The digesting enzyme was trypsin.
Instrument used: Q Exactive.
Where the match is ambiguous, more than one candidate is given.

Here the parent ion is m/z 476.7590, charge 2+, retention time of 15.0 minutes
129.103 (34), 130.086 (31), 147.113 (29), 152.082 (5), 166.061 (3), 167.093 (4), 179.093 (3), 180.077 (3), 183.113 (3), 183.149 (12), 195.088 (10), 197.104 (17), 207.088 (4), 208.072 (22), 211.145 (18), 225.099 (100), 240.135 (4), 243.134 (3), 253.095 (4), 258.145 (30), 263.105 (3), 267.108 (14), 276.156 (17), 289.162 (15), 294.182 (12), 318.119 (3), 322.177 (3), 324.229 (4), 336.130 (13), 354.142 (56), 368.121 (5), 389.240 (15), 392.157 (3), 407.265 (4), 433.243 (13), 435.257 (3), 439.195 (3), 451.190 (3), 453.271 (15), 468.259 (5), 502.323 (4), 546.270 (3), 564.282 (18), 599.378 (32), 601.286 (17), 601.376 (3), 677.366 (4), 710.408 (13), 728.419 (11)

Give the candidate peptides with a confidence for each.
SHEPLLEK [99%]

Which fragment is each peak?
147.113 (y1); 276.156 (y2); 389.240 (y3); 502.323 (y4); 599.378 (y5); 728.419 (y6); 433.243 (y7^2); 225.099 (b2); 354.142 (b3); 451.190 (b4); 564.282 (b5); 677.366 (b6); 129.103 (y1-H2O); 130.086 (y1-NH3); 258.145 (y2-H2O); 710.408 (y6-H2O); 207.088 (b2-H2O); 336.130 (b3-H2O); 546.270 (b5-H2O); 197.104 (a2); 183.149 (internal PL-CO); 211.145 (internal PL); 243.134 (internal LE); 267.108 (internal HE); 324.229 (internal PLL); 453.271 (internal EPLL)